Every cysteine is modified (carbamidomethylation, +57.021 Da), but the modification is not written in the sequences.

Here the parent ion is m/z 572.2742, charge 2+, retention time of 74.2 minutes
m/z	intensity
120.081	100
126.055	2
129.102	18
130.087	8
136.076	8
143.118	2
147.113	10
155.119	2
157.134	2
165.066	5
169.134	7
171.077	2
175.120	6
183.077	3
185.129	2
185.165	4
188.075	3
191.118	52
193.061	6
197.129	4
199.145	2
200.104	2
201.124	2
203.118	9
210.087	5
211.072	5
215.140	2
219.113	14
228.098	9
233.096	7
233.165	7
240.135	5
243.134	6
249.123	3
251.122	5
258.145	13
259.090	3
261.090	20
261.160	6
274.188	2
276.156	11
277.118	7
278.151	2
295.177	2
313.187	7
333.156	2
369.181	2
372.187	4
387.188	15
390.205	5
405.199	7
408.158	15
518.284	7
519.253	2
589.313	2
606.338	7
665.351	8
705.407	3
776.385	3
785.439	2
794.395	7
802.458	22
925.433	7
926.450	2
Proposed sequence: AFMEFLEEK
Conf.: confident
Modified residues: none; Formula: C53H78N10O16S; Bond coverage: 7 of 8; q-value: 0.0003; From protein: Phosphonopyruvate decarboxylase, putative (TDE_1414, Q73MU3); Location: 368-376; Stretches of unproven order: A1-F2
Annotation:
120.08 Imm-F
191.12 a2
261.09 int. ME
129.10 y1-H2O
387.19 y3-H2O
408.16 int. FME
219.11 b2
258.15 y2-H2O
276.16 y2
147.11 y1
130.09 y1-NH3
665.35 y5
518.28 y4
233.10 int. ME-CO
405.20 y3
233.17 int. FL-CO
925.43 y7
277.12 int. EF
794.40 y6
261.16 int. FL
243.13 int. LE
390.21 int. EFL
249.12 int. EF-CO
776.39 y6-H2O
215.14 int. LE-CO

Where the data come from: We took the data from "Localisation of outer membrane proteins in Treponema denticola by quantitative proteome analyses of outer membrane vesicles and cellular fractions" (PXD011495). organism=Treponema denticola ATCC 35405. Experimental condition: strain: ATCC 35405. Protease used: trypsin. MS instrument: Q Exactive | fragmentation: HCD.